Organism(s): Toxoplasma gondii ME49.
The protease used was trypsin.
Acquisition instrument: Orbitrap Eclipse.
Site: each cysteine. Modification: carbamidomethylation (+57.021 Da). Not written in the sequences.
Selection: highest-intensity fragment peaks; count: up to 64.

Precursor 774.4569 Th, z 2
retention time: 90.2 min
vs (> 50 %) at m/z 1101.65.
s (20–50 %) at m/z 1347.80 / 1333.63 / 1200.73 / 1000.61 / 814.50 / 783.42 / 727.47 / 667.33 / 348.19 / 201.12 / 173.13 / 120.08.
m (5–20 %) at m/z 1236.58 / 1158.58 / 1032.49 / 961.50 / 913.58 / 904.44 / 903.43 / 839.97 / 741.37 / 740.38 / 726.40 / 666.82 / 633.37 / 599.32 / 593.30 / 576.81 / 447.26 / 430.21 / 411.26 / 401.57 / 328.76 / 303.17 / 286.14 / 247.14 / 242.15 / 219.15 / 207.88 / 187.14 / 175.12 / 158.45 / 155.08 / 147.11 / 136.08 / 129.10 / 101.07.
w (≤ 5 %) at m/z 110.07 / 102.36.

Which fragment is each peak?
y1 147.11 | y7 727.47 | y8 814.50 | y9 913.58 | y10 1000.61 | y11 1101.65 | y12 1200.73 | y13 1347.80 | b2 201.12 | b3 348.19 | b4 447.26 | y1-H2O 129.10 | a2 173.13 | internal VF-CO 219.15 | internal VF 247.14 | internal SPLL 411.26 | Imm-F 120.08

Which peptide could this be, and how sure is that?
TVFVTSVSPLLSVAK
Conf.: high